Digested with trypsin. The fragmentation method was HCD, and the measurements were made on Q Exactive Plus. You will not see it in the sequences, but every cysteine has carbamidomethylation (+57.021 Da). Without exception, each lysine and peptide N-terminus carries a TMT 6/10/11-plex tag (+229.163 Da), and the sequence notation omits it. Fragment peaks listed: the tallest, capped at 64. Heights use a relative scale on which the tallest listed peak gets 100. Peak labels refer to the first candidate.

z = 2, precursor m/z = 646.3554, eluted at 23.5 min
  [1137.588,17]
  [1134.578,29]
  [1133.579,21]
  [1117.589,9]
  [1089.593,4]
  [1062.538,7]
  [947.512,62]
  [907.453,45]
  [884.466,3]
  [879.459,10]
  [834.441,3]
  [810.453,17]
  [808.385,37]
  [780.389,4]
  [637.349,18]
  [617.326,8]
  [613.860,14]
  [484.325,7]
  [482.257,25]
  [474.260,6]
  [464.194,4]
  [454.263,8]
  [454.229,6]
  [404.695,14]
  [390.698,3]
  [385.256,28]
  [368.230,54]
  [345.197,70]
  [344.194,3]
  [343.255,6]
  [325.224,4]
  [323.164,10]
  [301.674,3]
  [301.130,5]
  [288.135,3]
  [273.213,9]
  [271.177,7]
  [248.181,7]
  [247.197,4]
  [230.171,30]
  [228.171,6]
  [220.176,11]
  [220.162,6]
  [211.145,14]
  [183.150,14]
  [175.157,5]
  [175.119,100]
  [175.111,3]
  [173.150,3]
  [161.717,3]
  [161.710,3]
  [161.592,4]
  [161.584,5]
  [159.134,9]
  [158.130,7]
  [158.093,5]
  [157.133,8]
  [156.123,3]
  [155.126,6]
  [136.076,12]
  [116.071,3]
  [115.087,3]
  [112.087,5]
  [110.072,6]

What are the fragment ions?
[(175.12, "y1 +R"), (385.26, "y3 +PL"), (484.33, "y4 +V"), (810.45, "y6 +YY"), (947.51, "y7 +H"), (474.26, "y7++"), (345.20, "b1 +D"), (482.26, "b2 +H"), (808.39, "b4 +YY"), (404.70, "b4++"), (907.45, "b5 +V"), (454.23, "b5++"), (1117.59, "b7 +PL"), (158.09, "y1-NH3"), (271.18, "y2-NH3"), (368.23, "y3-NH3"), (454.26, "a2"), (617.33, "a3"), (780.39, "a4"), (879.46, "a5"), (1089.59, "a7"), (637.35, "precursor-H2O++"), (183.15, "int. PL-CO"), (211.15, "int. PL"), (301.13, "int. HY"), (464.19, "int. HYY"), (110.07, "immonium H"), (112.09, "immonium R-NH3"), (136.08, "immonium Y"), (230.17, "cleaved tag")]

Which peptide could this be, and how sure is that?
- DHYYVPLR, 98%